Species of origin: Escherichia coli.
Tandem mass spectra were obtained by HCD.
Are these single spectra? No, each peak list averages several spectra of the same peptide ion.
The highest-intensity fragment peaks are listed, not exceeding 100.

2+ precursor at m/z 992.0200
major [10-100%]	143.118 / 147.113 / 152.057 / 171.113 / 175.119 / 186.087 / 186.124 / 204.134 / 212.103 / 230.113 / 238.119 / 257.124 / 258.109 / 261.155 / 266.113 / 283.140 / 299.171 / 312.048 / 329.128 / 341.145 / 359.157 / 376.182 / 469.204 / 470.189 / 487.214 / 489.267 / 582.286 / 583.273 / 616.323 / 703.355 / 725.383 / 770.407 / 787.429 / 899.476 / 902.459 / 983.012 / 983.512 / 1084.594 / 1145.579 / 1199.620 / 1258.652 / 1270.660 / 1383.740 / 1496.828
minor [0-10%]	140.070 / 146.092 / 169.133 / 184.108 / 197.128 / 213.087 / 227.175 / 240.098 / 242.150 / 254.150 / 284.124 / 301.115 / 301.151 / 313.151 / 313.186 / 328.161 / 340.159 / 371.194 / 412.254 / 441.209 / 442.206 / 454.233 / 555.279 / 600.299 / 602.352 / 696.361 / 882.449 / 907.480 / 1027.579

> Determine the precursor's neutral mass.
From (m/z − 1.00728) × 2 we get 1982.025 Da.

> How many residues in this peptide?
Its length is 19 residues.

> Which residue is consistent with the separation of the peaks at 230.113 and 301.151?
The residue mass of alanine (A) is 71.037, which matches the gap of 71.038.

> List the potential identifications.
QTAGEILADGKPVSPC(+57.02)ALR [0.99]

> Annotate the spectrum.
175.119 [y1]; 616.323 [y5]; 703.355 [y6]; 1027.579 [y9]; 1199.620 [y11]; 1270.660 [y12]; 1383.740 [y13]; 1496.828 [y14]; 230.113 [b2]; 301.151 [b3]; 487.214 [b5]; 600.299 [b6]; 212.103 [b2-H2O]; 213.087 [b2-NH3]; 283.140 [b3-H2O]; 284.124 [b3-NH3]; 340.159 [b4-H2O]; 341.145 [b4-NH3]; 469.204 [b5-H2O]; 470.189 [b5-NH3]; 582.286 [b6-H2O]; 583.273 [b6-NH3]; 696.361 [b7-NH3]; 983.012 [precursor-H2O²⁺]; 983.512 [precursor-NH3²⁺]; 169.133 [PV-CO internal]; 186.124 [GK internal]; 197.128 [PV internal]; 227.175 [IL internal]; 240.098 [AGE-H2O internal]; 258.109 [AGE internal]; 329.128 [PC(+57.02)A internal]; 359.157 [TAGE internal]; 371.194 [AGEI internal]; 412.254 [KPVS internal]; 442.206 [PC(+57.02)AL internal]